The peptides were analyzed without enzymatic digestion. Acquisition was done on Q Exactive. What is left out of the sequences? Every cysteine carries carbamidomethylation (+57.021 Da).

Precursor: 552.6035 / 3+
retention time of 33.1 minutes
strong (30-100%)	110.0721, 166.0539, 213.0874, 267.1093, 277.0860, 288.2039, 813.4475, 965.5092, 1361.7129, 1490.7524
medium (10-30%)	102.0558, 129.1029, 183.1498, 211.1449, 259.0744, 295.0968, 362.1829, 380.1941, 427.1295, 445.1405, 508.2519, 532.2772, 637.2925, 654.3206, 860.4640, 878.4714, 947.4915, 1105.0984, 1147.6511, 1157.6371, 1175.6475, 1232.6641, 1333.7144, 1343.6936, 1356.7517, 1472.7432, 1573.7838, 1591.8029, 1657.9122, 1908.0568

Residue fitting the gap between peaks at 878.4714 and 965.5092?
Delta = 87.0378; match: serine (S) (residue mass 87.0320).

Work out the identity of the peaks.
166.0539: y(1); 277.0860: y(2)-H2O; 110.0721: immonium H; 267.1093: b(2); 965.5092: b(8); 1361.7129: b(12); 1490.7524: b(13); 637.2925: b(5); 1175.6475: b(10); 1147.6511: a(10); 183.1498: PL-CO internal; 102.0558: immonium E; 1232.6641: b(11); 860.4640: b(7)-H2O; 878.4714: b(7); 508.2519: b(4); 1472.7432: b(13)-H2O; 947.4915: b(8)-H2O; 295.0968: y(2); 1343.6936: b(12)-H2O; 1157.6371: b(10)-H2O; 380.1941: b(3); 1333.7144: a(12); 211.1449: PL internal; 362.1829: b(3)-H2O

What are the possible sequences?
HELQEKLSPLGEEM[Oxidation]
P(correct): 99%
Not ruled out: none

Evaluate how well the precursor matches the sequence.
Referenced to the computed m/z of 552.6030, the error is +0.9 ppm.

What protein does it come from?
Apolipoprotein A-I (APOA1, P02647), residues 159 to 172.

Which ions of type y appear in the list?
y1 and y2.

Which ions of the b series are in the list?
b2, b3, b4, b5, b7, b8, b10, b11, b12 and b13.